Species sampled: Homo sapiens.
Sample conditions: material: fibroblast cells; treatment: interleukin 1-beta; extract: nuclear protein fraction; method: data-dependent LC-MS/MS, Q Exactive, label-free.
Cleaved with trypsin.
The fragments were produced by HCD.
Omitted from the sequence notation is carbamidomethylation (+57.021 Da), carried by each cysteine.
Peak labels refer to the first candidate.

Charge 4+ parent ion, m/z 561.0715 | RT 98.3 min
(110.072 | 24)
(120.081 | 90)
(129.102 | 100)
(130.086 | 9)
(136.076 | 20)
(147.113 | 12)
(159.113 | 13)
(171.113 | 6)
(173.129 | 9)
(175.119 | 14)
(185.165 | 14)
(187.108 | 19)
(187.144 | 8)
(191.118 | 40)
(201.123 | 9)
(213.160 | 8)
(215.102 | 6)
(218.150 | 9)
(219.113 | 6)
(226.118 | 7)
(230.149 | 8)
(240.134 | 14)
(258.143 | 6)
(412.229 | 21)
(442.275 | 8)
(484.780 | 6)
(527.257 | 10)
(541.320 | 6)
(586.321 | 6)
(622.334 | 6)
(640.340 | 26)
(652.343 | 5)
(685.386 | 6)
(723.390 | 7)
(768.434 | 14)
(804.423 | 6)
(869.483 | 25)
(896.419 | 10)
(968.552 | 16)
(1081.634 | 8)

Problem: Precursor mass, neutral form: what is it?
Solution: (m/z − 1.00728) × 4 = 2240.257 Da.

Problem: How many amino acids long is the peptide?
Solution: 21 residues.

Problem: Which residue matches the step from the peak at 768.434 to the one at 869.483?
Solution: Measured gap 101.049 versus residue mass 101.048: a match to threonine (T).

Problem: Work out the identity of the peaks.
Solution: [(147.113, "y1"), (218.150, "y2"), (412.229, "y4"), (527.257, "y5"), (640.340, "y6"), (768.434, "y7"), (869.483, "y8"), (968.552, "y9"), (484.780, "y9(2+)"), (1081.634, "y10"), (541.320, "y10(2+)"), (219.113, "b2"), (804.423, "b7"), (129.102, "y1-H2O"), (130.086, "y1-NH3"), (201.123, "y2-NH3"), (622.334, "y6-H2O"), (191.118, "a2"), (159.113, "int(SV-CO)"), (171.113, "int(VA)"), (185.165, "int(VI-CO)"), (187.108, "int(SV)"), (213.160, "int(VI)"), (215.102, "int(VD)"), (230.149, "int(TK)"), (240.134, "int(VAS-H2O)"), (258.143, "int(VAS)"), (110.072, "H immonium"), (120.081, "F immonium")]

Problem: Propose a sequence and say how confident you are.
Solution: AFKDKVDVASVIVTKLDGHAK (very strong)

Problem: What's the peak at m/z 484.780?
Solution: At m/z 484.780 the ion is y9(2+), which denotes the last 9 residues (VTKLDGHAK), charge 2+.